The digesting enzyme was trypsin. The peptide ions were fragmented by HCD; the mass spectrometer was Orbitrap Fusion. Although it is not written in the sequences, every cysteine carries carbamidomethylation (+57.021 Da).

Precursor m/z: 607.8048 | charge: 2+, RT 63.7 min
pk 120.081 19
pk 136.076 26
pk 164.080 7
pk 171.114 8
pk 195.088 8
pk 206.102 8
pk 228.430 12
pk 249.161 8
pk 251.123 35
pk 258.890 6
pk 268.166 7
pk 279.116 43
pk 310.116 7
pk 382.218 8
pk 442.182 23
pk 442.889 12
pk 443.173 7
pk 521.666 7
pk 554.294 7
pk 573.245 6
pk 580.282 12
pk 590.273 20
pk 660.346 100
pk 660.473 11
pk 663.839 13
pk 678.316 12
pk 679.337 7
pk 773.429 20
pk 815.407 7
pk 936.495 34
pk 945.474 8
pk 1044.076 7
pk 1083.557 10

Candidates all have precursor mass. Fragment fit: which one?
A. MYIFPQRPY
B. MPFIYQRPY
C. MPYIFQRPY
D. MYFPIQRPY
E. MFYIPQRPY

MFYIPQRPY, option E. Matched b and y ion counts: 2 for A, 1 for B, 1 for C, 3 for D and 6 for E.

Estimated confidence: almost certain
Marked peaks: 120.08 is Imm-F, 136.08 is Imm-Y, 251.12 is a2, 279.12 is b2, 382.22 is internal PQR, 442.18 is b3, 660.35 is y5, 773.43 is y6, 936.50 is y7, 1083.56 is y8